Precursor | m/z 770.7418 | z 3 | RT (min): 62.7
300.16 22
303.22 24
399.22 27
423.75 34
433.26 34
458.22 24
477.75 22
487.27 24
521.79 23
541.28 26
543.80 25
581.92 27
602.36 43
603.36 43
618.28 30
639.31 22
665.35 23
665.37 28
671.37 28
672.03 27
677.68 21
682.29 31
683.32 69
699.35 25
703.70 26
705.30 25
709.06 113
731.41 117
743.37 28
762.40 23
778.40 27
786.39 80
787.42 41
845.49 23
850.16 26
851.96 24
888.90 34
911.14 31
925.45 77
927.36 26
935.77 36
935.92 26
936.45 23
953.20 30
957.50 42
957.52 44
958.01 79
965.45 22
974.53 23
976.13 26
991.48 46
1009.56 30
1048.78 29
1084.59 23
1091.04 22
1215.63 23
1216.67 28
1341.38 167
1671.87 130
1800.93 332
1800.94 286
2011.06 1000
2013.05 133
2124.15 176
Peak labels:
* 2011.06 = y17
* 1800.93 = y15
* 2124.15 = y18
* 1671.87 = y14
* 731.41 = y6
* 683.32 = internal-PIEVED
* 602.36 = y5
* 957.50 = y16++
* 778.40 = y13-NH3++
* 543.80 = y9++
* 303.22 = y2
* 487.27 = y8++
* 300.16 = b3
Sequences that fit:
1) GELPIEVEDLEIEIEGLEKR - 0.99
PTMs: none
Precursor error: +1.4 ppm
Share of listed intensity explained: 48%
Protein: Zinc ribbon domain protein (D1631_13110, A0A3M7TI79)
Residues: 34-53
Species: Chryseobacterium nematophagum
Neutral mass: 2309.204 Da
Order taken from the database: G1-E2, V7-E11, E13-I14, G16-E18, K19-R20

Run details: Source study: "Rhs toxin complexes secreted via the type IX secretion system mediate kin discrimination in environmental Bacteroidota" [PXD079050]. Taxonomy: Chryseobacterium nematophagum. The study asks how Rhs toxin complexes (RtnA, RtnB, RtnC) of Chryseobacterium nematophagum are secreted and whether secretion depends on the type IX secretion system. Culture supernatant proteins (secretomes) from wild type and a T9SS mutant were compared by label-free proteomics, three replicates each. Sample conditions: material: culture supernatant (secreted proteins); time: overnight culture; extract: TCA precipitation. Peptides were produced with trypsin as the protease. Spectra were acquired on timsTOF HT.